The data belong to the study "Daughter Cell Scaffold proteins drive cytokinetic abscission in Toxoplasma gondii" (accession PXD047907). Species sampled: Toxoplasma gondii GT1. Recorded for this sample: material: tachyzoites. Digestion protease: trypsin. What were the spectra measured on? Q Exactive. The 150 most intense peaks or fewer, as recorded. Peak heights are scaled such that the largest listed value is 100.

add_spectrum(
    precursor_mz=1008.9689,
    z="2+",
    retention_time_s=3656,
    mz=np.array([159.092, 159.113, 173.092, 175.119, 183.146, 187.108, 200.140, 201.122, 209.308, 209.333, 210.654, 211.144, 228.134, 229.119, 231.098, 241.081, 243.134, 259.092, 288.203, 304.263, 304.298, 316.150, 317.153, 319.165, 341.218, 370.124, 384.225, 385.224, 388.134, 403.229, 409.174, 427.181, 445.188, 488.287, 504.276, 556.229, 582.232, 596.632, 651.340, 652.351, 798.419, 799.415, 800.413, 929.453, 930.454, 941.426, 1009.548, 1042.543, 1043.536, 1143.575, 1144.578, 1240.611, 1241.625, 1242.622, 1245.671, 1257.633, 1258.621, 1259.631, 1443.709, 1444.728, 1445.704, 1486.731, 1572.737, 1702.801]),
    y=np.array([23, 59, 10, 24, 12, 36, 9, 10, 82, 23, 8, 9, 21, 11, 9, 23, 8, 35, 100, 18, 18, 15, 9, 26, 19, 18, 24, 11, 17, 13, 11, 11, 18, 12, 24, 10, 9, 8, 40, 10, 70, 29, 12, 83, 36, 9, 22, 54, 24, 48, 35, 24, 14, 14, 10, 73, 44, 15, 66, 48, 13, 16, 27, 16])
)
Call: SVEEEWNTLMFFTDLR
Match confidence: high, 99%
PTMs: none; Elemental formula: C91H133N21O29S; Calculated monoisotopic mass: 2015.9299 Da; Mass error: -3.3 ppm; Bond coverage: 14 of 15; Protein: Domain K-type RNA binding proteins family protein (TGGT1_235930, A0A125YQ53); Order taken from the database: S1-V2
Peak labels: y1 at 175.119, y2 at 288.203, y3 at 403.229, y4 at 504.276, y5 at 651.340, y6 at 798.419, y7 at 929.453, y8 at 1042.543, y9 at 1143.575, y10 at 1257.633, y11 at 1443.709, y12 at 1572.737, b2 at 187.108, b3 at 316.150, b4 at 445.188, y10-17 at 1240.611, b4-18 at 427.181, b5-18 at 556.229, a2 at 159.113, int VE-28 at 201.122, int VE at 229.119, int EE-28 at 231.098, int EE-18 at 241.081, int EE at 259.092, int EEE-18 at 370.124, int EEE at 388.134, Imm-W at 159.092, y7 isotope at 930.454, y9 isotope at 1144.578